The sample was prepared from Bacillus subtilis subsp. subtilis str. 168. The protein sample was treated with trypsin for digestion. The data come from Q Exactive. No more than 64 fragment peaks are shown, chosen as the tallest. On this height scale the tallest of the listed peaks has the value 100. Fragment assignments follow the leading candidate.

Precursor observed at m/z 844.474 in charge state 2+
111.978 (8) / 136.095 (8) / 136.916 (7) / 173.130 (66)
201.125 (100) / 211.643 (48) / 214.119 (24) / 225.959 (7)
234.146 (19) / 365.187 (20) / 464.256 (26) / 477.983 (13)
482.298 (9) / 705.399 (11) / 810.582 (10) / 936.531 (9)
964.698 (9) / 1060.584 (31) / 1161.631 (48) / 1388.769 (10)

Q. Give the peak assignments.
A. a2 173.130, b2 201.125, int(VN) 214.119, y2 234.146, y3 365.187, y4 464.256, y7 705.399, y11 1060.584, y12 1161.631, y14 1388.769

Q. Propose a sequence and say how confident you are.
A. TVVNLTGNALAAVVMSK
Reliability: secure

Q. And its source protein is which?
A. Proton/sodium-glutamate symport protein (gltT, O07605), residues 386 to 402.

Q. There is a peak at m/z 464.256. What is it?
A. m/z 464.256 = y4; the last 4 residues (VMSK), charge 1+.

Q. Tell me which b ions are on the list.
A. b2.

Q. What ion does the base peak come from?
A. The annotation at m/z 201.125 is b2, which stands for the first 2 residues (TV), charge 1+.